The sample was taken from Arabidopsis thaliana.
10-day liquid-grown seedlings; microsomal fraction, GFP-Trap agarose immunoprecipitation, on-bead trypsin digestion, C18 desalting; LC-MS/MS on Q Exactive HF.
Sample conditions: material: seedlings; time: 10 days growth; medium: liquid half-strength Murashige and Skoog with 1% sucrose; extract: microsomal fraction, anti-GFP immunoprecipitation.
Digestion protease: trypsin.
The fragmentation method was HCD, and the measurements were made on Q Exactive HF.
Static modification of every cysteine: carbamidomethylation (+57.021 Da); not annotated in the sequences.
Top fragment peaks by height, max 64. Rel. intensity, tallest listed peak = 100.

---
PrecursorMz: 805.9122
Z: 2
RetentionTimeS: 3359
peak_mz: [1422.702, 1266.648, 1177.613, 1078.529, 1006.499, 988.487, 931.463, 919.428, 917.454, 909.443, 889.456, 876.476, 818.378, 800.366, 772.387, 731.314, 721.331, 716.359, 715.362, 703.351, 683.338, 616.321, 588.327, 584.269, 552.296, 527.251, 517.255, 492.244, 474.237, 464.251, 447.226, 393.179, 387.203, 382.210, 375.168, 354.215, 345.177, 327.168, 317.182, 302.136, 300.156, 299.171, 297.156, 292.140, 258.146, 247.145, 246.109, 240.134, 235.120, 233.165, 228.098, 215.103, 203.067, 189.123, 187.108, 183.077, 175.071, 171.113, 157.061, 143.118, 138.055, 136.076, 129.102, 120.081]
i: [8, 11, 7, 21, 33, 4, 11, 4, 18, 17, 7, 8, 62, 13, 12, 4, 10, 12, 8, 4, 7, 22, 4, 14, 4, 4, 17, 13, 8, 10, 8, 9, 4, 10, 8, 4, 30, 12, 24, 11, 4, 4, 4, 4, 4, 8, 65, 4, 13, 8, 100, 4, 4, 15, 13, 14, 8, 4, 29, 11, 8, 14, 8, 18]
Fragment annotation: y_2 +VA 189.12, y_8 715.36, y_9 +G 772.39, y_10 +H 909.44, y_11 +P 1006.50, y_13 +FI 1266.65, b_2 +SS 175.07, b_3 +A 246.11, b_4 +V 345.18, b_5 +F 492.24, b_15 1422.70, y_2-H2O 171.11, y_11-H2O 988.49, b_2-H2O 157.06, b_3-H2O 228.10, b_4-H2O 327.17, b_5-H2O 474.24, a_4 317.18, a_5 464.25, internal VS 187.11, internal SD 203.07, internal DV 215.10, internal PH 235.12, internal SAV-H2O 240.13, internal VF 247.15, internal SAV 258.15, internal PHG 292.14, internal VSD 302.14, internal PHGPGA 517.26, immonium F 120.08
Candidates:
1. SSAVFIPHGPGAVSDVA (0.99)
Chemical formula: C72H111N19O23
Precursor error: -0.1 ppm
Explained intensity: 59%
Bond coverage: 9 of 16
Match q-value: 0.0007
From protein: Hypersensitive-induced response protein 3 (HIR3, Q9SRH6)
Protein positions: 255-271
Taxon: Arabidopsis thaliana
Precursor neutral mass: 1609.810 Da